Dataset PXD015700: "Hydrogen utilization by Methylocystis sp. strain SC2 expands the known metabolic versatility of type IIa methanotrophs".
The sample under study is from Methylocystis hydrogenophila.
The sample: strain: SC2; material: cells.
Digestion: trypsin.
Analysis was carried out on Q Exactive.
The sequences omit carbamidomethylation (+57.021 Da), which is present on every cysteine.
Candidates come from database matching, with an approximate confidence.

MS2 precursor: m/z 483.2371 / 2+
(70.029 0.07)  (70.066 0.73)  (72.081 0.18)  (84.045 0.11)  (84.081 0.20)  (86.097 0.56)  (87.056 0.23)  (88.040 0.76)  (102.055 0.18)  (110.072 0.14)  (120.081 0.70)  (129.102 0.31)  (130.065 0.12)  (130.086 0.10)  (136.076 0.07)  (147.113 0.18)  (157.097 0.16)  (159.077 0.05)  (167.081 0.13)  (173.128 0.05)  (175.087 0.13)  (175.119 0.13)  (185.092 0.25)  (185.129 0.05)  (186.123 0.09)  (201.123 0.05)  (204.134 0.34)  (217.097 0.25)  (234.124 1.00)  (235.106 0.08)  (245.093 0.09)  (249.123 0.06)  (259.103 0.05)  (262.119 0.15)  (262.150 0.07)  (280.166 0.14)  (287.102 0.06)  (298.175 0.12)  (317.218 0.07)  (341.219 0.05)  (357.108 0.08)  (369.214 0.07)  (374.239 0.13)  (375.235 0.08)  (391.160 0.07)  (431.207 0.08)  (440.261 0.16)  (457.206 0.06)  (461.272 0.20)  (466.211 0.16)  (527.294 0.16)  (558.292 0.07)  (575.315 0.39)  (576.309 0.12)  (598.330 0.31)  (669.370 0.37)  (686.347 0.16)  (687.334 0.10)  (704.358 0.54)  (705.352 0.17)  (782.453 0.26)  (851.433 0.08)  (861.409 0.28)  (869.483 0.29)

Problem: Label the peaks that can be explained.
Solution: 147.113 (y1 +K) | 204.134 (y2 +G) | 317.218 (y3 +L) | 374.239 (y4 +G) | 461.272 (y5 +S) | 575.315 (y6 +N) | 704.358 (y7 +E) | 851.433 (y8 +F) | 262.119 (b2 +NF) | 391.160 (b3 +E) | 129.102 (y1-H2O) | 130.086 (y1-NH3) | 186.123 (y2-H2O) | 558.292 (y6-NH3) | 686.347 (y7-H2O) | 687.334 (y7-NH3) | 245.093 (b2-NH3) | 87.056 (a1) | 234.124 (a2) | 259.103 (NSG internal) | 84.045 (imm. E-H2O) | 84.081 (imm. K-NH3) | 86.097 (imm. L/I) | 102.055 (imm. E) | 120.081 (imm. F)

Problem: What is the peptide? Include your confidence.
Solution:
- NFENSGLGK (prob. 0.99)

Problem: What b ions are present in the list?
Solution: b2 and b3.

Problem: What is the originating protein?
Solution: DUF937 domain-containing protein (EHO51_15195, A0A3G8M9T5, Methylocystis rosea), residues 36 to 44.

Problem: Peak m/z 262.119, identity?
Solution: For m/z 262.119, the assignment is b2: the first 2 residues (NF), charge 1+.